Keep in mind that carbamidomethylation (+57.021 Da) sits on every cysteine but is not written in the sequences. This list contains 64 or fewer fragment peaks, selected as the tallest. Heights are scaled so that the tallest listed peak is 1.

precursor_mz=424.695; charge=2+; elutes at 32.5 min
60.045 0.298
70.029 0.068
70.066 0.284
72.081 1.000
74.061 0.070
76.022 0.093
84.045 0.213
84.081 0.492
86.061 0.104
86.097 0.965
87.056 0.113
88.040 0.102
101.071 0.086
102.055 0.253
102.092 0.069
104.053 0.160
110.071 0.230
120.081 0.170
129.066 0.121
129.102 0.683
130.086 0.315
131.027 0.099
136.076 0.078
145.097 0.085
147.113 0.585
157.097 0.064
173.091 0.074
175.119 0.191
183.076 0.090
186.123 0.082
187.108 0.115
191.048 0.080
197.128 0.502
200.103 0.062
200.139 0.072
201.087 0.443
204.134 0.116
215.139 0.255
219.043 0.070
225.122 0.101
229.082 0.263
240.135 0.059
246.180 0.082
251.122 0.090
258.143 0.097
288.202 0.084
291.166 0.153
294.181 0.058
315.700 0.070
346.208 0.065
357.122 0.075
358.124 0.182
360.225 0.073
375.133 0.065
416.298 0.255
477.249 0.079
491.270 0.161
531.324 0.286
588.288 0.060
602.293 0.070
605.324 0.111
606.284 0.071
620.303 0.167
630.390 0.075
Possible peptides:
  [+26.0157]-SDEMNVK (strong, 85%)
PTMs: an acetaldehyde adduct on the N-terminus; Monoisotopic mass: 847.3746 Da; Intensity explained: 50%; Cleavages seen: 5 of 6; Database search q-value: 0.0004; Precursor neutral mass: 847.375 Da; Order not shown by the fragments: S1-D2
Annotation:
72.081  imm(V)
129.102  y1-H2O
147.113  y1
84.081  imm(K-NH3)
201.087  a2
130.086  y1-NH3
60.045  imm(S)
229.082  b2
102.055  imm(E)
84.045  imm(E-H2O)
358.124  b3
620.303  y5
491.270  y4
104.053  imm(M)
87.056  imm(N)
86.061  a1
88.040  imm(D)
246.180  y2
357.122  int. EMN-H2O
360.225  y3
602.293  y5-H2O
375.133  int. EMN

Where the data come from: This sample is of Mus musculus origin. Sample details: material: whole brain lysate immunoprecipitate; treatment: anti-Gαo IP, GDP; dose: 100 µM nucleotide; extract: gel plug in-gel tryptic digest. Digestion was done with trypsin. Recorded with HCD fragmentation (instrument: Q Exactive Plus).